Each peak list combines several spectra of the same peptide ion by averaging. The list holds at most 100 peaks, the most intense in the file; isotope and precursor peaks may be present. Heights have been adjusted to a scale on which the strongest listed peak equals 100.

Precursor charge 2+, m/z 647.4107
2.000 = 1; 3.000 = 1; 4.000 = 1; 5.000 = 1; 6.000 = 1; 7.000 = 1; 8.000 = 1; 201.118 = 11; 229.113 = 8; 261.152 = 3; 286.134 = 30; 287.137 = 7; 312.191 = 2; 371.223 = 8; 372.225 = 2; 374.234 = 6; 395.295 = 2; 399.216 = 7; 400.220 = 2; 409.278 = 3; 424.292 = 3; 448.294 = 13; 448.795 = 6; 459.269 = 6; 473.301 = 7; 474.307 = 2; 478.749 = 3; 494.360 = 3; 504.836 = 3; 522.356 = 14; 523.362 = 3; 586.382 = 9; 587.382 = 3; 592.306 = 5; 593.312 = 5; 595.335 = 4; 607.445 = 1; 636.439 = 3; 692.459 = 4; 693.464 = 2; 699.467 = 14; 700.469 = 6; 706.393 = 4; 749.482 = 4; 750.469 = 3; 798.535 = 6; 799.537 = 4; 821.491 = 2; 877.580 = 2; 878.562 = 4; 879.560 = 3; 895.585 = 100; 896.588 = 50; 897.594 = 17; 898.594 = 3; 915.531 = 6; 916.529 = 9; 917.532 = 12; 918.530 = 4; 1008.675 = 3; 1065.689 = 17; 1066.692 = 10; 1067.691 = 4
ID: DIGLPVLLVLNK (99%)
PTMs: none | Source protein: GTPase ERA1, chloroplastic (ERA1, K7UTH7) | Order not fixed by the main ion series: D1-I2, N11-K12
Fragment matches: 261.152 y2; 374.234 y3; 473.301 y4; 586.382 y5; 699.467 y6; 798.535 y7; 895.585 y8; 448.294 y8++; 1008.675 y9; 504.836 y9++; 1065.689 y10; 229.113 b2; 286.134 b3; 399.216 b4; 595.335 b6; 821.491 b8; 878.562 y8-NH3; 201.118 a2; 371.223 a4; 522.356 int PVLLV; 287.137 b3 isotope; 372.225 a4 isotope; 400.220 b4 isotope; 448.795 y8++ isotope; 474.307 y4 isotope; 523.362 int PVLLV isotope; 587.382 y5 isotope; 700.469 y6 isotope; 799.537 y7 isotope; 879.560 y8-NH3 isotope; 896.588 y8 isotope; 897.594 y8 2nd isotope; 898.594 y8 3rd isotope; 1066.692 y10 isotope; 1067.691 y10 2nd isotope

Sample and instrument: Sample species: Zea mays. Spectra were acquired by CID fragmentation.